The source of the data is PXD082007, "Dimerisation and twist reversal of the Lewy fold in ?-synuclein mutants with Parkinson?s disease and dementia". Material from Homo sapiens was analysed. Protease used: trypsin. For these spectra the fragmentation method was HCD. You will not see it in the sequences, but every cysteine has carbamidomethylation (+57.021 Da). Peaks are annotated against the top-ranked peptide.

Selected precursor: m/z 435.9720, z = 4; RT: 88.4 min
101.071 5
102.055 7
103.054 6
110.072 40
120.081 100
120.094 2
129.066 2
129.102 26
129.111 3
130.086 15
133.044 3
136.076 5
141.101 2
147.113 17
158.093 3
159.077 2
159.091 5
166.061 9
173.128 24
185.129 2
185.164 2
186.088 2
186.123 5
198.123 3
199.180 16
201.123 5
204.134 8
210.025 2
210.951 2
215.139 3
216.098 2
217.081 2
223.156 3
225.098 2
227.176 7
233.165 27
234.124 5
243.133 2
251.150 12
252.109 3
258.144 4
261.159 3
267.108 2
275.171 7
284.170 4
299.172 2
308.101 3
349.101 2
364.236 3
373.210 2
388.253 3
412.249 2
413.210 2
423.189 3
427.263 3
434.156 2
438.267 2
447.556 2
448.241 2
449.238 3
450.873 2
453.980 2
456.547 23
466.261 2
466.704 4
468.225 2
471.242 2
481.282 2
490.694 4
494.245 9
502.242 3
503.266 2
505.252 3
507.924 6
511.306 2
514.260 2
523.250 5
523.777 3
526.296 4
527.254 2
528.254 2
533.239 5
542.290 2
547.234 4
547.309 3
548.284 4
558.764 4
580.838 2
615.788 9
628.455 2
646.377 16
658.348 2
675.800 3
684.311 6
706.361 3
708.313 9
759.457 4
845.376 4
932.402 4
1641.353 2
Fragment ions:
internal-AG-CO 101.071
imm H 110.072
imm F 120.081
internal-AG 129.066
y1-H2O 129.102
y1-NH3 130.086
imm C(cam) 133.044
y1 147.113
internal-NA-CO 158.093
internal-LS-CO 173.128
internal-AL 185.129
internal-NA 186.088
y2-H2O 186.123
internal-II-CO 199.180
internal-LS 201.123
y2 204.134
internal-IH-CO 223.156
internal-SH 225.098
internal-II 227.176
a2 233.165
internal-IH 251.150
internal-HN 252.109
y3-NH3 258.144
b2 261.159
y3 275.171
internal-NAL 299.172
internal-IIH 364.236
y4 388.253
y7 2+ 423.189
y12 3+ 456.547
y8 2+ 466.704
y13 3+ 494.245
b4 511.306
y9 2+ 523.250
y5 548.284
y10 2+ 558.764
y11 2+ 615.788
y12-NH3 2+ 675.800
y12 2+ 684.311
y6 708.313
y7 845.376
y8 932.402
Possible sequences:
1. FIIHNALSHCCLAGK (99%)
PTMs: only the fixed ones
Precursor mass error: -0.6 ppm
Bonds covered: 13 of 14
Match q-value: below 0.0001
Protein: Calmodulin-regulated spectrin-associated protein 3 (CAMSAP3, Q9P1Y5)
Protein positions: 1123-1137
Neutral mass: 1739.859 Da
Residues the ladder does not order: F1-I2